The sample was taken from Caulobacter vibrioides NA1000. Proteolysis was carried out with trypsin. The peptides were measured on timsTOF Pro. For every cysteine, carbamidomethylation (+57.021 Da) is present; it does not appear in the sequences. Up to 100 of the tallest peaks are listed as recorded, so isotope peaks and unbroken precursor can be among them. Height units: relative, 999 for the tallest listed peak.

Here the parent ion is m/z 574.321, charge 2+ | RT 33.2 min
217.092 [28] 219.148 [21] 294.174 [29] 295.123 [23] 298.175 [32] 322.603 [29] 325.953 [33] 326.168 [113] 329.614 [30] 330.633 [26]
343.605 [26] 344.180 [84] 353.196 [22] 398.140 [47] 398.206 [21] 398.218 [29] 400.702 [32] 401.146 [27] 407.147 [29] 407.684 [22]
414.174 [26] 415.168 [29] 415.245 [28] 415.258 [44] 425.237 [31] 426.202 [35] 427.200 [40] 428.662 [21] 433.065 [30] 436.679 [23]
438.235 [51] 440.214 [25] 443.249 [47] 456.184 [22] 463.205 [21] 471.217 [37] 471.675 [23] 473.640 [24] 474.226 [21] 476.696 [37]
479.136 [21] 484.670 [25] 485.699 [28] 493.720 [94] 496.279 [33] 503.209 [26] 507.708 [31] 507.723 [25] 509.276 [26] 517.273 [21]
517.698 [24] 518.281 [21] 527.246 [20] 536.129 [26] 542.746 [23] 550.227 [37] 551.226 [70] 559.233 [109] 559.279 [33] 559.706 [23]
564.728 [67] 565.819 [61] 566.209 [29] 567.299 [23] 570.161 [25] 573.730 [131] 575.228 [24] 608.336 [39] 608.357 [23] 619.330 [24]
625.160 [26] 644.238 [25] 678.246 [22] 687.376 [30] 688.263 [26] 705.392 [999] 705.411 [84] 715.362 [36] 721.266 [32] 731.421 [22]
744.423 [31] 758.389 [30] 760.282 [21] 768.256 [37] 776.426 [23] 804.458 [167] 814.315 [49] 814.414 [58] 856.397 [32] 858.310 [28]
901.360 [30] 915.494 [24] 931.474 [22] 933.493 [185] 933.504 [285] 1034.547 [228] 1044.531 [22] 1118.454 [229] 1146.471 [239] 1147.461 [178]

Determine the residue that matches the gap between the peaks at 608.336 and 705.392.
Observed difference: 97.056. Matching residue: proline (P). Residue mass: 97.053.

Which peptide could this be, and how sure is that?
ITEVPLGGSFK
Posterior probability: 0.99

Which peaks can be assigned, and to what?
  326.168 b3-H2O
  344.180 b3
  353.196 y7^2
  425.237 b4-H2O
  438.235 y4
  443.249 b4
  608.336 y6
  687.376 y7-H2O
  705.392 y7
  804.458 y8
  915.494 y9-H2O
  933.504 y9
  1034.547 y10

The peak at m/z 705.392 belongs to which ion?
The annotation at m/z 705.392 is y7, which stands for the last 7 residues (PLGGSFK), charge 1+.